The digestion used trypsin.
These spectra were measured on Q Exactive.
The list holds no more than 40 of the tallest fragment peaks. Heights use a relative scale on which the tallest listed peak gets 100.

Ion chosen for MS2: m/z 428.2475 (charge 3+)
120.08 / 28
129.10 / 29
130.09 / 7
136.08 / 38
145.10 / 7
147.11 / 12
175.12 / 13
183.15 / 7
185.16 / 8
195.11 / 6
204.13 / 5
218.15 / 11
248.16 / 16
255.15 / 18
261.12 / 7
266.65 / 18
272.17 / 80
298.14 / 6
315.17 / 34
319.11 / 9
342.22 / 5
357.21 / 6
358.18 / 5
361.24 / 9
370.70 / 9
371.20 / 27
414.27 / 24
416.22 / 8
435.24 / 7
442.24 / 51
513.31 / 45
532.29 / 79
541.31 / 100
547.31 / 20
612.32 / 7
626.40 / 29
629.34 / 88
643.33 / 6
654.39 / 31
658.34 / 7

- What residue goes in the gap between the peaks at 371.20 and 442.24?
  With a residue mass of 71.04, alanine (A) matches the gap of 71.04.

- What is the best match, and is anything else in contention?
  RVDAVIPPYPR
Match confidence: confident, 99%
Lower-ranked matches: n/a

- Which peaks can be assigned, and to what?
  120.08 b2-NH3(2+); 136.08 imm Y; 175.12 y1; 195.11 int(PP); 255.15 y2-NH3; 261.12 int(PY); 266.65 y4(2+); 272.17 y2; 315.17 y5(2+); 358.18 int(PPY); 371.20 b3; 435.24 y3; 442.24 b4; 513.31 a5; 532.29 y4; 541.31 b5; 612.32 y5-NH3; 626.40 a6; 629.34 y5; 654.39 b6

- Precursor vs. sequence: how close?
  Against the calculated m/z of 428.2471, the error is +1.0 ppm.

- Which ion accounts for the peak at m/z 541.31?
  Identity of m/z 541.31: b5 - the first 5 residues (RVDAV), charge 1+.